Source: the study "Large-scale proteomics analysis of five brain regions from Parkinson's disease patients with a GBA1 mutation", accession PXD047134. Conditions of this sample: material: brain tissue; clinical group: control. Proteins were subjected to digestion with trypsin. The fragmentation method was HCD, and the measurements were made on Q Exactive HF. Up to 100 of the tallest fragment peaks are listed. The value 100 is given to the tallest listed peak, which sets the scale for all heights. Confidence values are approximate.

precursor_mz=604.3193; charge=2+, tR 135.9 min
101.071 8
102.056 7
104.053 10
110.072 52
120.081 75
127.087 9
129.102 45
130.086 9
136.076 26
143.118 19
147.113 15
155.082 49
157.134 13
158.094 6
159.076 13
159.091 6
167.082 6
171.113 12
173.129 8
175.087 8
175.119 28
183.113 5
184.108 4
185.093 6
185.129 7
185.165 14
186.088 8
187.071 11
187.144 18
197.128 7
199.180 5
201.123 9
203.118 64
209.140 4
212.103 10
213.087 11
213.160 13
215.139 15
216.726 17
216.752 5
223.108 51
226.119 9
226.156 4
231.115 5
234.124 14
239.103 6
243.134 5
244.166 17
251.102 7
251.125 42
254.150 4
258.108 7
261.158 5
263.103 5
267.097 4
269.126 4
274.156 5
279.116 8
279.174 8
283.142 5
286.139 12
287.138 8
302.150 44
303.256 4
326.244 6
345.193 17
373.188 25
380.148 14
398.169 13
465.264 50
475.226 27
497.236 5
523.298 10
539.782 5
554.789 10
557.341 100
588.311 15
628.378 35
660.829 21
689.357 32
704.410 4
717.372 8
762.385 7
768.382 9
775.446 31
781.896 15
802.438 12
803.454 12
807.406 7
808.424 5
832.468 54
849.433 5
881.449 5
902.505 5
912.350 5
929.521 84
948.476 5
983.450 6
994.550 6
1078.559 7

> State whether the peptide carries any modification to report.
No, none.

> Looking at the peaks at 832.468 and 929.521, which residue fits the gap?
It works out to 97.053, which fits proline (P) (residue mass 97.053).

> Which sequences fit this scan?
FMPGFAPLTAR, almost certain, 99%

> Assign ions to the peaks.
y1 at 175.119 | y5 at 557.341 | y5^2 at 279.174 | y6 at 628.378 | y7 at 775.446 | y8 at 832.468 | y9 at 929.521 | y9^2 at 465.264 | b2 at 279.116 | y1-NH3 at 158.094 | int. PGF at 302.150 | int. PGFA at 373.188 | Imm-M at 104.053 | Imm-F at 120.081

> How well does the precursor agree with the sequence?
A theoretical m/z of 604.3183 puts the error at +1.7 ppm.

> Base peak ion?
The ion y5 gives the peak at m/z 557.341; it corresponds to the last 5 residues (PLTAR), charge 1+.

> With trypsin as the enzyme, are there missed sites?
None were missed.